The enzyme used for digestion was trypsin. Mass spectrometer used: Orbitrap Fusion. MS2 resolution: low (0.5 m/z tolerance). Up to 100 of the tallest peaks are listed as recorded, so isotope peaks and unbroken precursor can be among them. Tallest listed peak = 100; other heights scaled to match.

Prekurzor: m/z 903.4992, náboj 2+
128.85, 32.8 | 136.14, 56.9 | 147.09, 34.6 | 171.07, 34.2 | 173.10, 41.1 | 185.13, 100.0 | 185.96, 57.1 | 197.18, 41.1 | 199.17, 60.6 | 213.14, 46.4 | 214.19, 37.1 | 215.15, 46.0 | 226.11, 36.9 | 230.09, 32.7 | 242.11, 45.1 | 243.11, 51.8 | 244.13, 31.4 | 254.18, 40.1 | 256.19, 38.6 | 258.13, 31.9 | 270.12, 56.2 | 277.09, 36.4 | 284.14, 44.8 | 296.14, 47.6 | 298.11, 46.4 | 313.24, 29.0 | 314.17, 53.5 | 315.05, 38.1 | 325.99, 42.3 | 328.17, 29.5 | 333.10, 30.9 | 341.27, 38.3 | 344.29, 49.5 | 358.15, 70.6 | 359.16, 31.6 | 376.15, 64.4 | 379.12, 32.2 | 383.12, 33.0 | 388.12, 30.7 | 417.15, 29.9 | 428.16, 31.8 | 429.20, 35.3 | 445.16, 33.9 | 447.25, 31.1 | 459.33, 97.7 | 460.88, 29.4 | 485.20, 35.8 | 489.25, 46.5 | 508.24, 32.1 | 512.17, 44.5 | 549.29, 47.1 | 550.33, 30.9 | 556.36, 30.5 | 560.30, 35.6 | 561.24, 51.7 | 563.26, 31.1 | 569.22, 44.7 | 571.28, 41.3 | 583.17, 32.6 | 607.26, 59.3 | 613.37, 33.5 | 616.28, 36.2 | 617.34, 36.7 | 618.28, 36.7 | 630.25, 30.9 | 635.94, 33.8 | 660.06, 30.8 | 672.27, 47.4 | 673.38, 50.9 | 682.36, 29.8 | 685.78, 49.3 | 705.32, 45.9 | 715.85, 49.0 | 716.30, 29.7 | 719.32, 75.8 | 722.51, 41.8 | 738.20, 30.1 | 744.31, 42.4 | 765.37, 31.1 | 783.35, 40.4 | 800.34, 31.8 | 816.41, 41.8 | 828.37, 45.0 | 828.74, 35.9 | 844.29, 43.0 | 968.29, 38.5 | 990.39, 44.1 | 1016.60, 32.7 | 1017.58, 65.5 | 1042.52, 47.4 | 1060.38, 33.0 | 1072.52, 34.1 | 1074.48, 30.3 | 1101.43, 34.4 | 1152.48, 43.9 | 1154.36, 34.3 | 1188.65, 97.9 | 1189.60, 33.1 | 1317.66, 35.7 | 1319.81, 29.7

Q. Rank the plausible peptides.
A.
  [Gln->pyro-Glu]-QTYLETAETLLTALKK - 0.99

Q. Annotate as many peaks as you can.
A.
m/z 185.13: a_2
m/z 1188.65: y_11
m/z 459.33: y_4
m/z 719.32: b_6
m/z 358.15: b_3-H2O
m/z 376.15: b_3
m/z 136.14: imm. Y
m/z 673.38: y_6
m/z 489.25: b_4
m/z 213.14: b_2
m/z 618.28: b_5
m/z 1317.66: y_12
m/z 560.30: y_5
m/z 147.09: y_1
m/z 1189.60: y_11 M+1
m/z 1016.60: y_9
m/z 716.30: y_13^2+

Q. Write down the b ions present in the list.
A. b2, b3, b4, b5 and b6.

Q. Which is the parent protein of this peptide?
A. NAD-dependent epimerase/dehydratase (Tery_4900, Q10VA0), residues 81 to 96.

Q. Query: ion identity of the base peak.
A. The ion observed at m/z 185.13 is a_2. It represents the first 2 residues (QT), charge 1+, minus CO.

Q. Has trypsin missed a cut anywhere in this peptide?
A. Yes, 1; the enzyme did not cut after K15.